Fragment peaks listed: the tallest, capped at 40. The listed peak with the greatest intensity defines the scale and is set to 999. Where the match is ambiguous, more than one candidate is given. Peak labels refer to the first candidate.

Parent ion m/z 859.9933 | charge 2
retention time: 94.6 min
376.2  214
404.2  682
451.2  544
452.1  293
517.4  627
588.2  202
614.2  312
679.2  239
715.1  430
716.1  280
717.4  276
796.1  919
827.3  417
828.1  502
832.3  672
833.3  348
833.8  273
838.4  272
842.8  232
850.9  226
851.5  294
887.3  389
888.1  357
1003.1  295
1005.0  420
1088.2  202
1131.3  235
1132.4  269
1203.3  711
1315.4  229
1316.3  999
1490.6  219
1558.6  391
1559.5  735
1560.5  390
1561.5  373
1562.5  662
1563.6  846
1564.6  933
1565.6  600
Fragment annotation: 451.2 (y1+ +K(tmtpro)); 614.2 (y2+ +Y); 715.1 (y3+ +T); 887.3 (y5+ +TA); 1131.3 (y7+ +ED); 1315.4 (y9+ +IA); 404.2 (b1+ +(tmtpro)-V); 517.4 (b2+ +I); 588.2 (b3+ +A); 717.4 (b4+ +E); 832.3 (b5+ +D); 376.2 (a1+); 850.9 (parent-H2O++); 833.3 (b5+ isotope)
Possible identities:
  (tmtpro)-VIAEDTATYK(tmtpro) - 99%
Mass error: -1.6 ppm
Matched intensity: 31%
Bonds covered: 8 of 9
Observed mass: 1717.972 Da
Order taken from the database: T6-A7

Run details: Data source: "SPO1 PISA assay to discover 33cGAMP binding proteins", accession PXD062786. The sample was obtained from Bacillus phage SPO1. The sample: material: phage-infected cell lysate; extract: soluble protein after heat treatment (PISA); multiplexed conditions: buffer control, 3′3′-cGAMP 200 µM, 3′3′-cGG 200 µM; heat gradient 48–58 °C. The proteins had been digested by trypsin. The spectra come from Orbitrap Eclipse, and fragmentation was by CID. Fragment tolerance: 0.5 m/z.